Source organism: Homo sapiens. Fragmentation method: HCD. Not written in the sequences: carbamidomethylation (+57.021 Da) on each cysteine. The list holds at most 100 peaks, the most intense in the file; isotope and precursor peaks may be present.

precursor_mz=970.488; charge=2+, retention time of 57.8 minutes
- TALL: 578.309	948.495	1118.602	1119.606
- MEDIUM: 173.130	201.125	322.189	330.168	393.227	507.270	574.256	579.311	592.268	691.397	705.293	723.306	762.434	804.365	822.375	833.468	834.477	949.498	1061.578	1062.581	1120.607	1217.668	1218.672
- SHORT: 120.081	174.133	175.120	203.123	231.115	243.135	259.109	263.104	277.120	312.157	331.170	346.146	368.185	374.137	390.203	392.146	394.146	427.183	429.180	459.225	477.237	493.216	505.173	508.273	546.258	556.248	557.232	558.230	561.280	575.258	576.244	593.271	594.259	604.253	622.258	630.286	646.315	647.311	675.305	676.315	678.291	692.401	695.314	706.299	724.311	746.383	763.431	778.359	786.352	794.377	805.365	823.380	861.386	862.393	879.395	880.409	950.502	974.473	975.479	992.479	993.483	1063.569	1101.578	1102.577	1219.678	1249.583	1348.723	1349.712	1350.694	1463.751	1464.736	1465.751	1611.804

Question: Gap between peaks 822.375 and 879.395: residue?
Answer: The match is glycine (G): gap 57.020, residue mass 57.021.

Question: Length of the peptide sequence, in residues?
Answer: The peptide has 18 residues.

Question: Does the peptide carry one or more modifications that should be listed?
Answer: No reportable modification.

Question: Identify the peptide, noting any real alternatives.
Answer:
  SLEFDMVGIDAAIANAFR	99%

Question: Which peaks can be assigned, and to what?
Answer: y11 at 1118.602, y11 13C at 1119.606, y9 at 948.495, y5 at 578.309, y9 13C at 949.498, y12 at 1217.668, b5-H2O at 574.256, y8 at 833.468, y6 at 691.397, y11 13C2 at 1120.607, y4 at 507.270, y10 at 1061.578, a2 at 173.130, y7 at 762.434, b2 at 201.125, y12 13C at 1218.672, y5 13C at 579.311, b3 at 330.168, b7 at 822.375, b6-H2O at 705.293, b6 at 723.306, y2 at 322.189, b7-H2O at 804.365, y3 at 393.227, y8 13C at 834.477, y10 13C at 1062.581, b5 at 592.268, b8-H2O at 861.386, y6 13C at 692.401, y1 at 175.120, b3-H2O at 312.157, internal EFD at 392.146, internal EFD-H2O at 374.137, y7 13C at 763.431, y9 13C2 at 950.502, b5-H2O 13C at 575.258, b7 13C at 823.380, b8 at 879.395, y14 at 1463.751, y13 at 1348.723, b6-H2O 13C at 706.299, internal FDM at 394.146, b7-H2O 13C at 805.365, y4 13C at 508.273, b4 at 477.237, imm(F) at 120.081, b9-H2O at 974.473, b9 at 992.479, b6 13C at 724.311, internal LE at 243.135, y11-NH3 at 1101.578, internal EF-H2O at 259.109, internal EF at 277.120, internal FDMV at 493.216, y12 13C2 at 1219.678, a7 at 794.377, y5-NH3 at 561.280, b9-H2O 13C at 975.479, internal FD at 263.104, b8-H2O 13C at 862.393, b9 13C at 993.483, internal DMV at 346.146, b4-H2O at 459.225, b5 13C at 593.271, b3 13C at 331.170, a6 at 695.314, y11-NH3 13C at 1102.577, b12 at 1249.583, a2 13C at 174.133, internal LEF at 390.203

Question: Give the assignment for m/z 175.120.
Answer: What appears at m/z 175.120 is y1, namely the last residue (R), charge 1+.

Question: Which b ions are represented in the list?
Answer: b2, b3, b4, b5, b6, b7, b8, b9 and b12.

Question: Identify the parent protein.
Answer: DNA-directed RNA polymerases I and III subunit RPAC1 (POLR1C, O15160), residues 60 to 77.

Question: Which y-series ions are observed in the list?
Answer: y1, y2, y3, y4, y5, y6, y7, y8, y9, y10, y11, y12, y13 and y14.